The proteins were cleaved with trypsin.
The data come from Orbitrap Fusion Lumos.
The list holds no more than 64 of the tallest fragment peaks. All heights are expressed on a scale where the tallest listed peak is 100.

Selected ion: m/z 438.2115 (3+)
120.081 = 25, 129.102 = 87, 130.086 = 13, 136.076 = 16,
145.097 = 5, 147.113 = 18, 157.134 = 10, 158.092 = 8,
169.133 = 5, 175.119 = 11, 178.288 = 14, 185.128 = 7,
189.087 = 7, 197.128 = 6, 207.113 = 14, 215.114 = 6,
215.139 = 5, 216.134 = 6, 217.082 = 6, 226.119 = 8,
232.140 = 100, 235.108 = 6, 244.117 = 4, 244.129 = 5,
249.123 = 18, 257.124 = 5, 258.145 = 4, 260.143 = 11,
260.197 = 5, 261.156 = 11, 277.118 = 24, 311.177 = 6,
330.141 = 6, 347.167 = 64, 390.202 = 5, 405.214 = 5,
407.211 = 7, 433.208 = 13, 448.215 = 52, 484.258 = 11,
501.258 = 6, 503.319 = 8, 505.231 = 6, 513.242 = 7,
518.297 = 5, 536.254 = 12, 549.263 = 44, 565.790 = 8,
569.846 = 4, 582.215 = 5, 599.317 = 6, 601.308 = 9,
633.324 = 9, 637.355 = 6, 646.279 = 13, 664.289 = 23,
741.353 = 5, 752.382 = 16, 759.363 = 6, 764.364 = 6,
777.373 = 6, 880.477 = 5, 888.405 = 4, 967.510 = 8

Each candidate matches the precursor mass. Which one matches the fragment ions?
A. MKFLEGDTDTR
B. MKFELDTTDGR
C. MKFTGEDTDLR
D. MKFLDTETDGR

The answer is B, MKFELDTTDGR.

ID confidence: near certain
Fragment annotation: y1 175.119, y2 232.140, y3 347.167, y4 448.215, y5 549.263, y6 664.289, y7 777.373, b2 260.143, b3 407.211, b4 536.254, b6 764.364, b7(2+) 433.208, y1-NH3 158.092, y2-NH3 215.114, y3-NH3 330.141, y6-H2O 646.279, y7-H2O 759.363, y8-H2O 888.405, DT-CO internal 189.087, DT internal 217.082, FE-CO internal 249.123, FE internal 277.118, FEL internal 390.202, KFE internal 405.214, FELD internal 505.231, KFEL internal 518.297, immonium F 120.081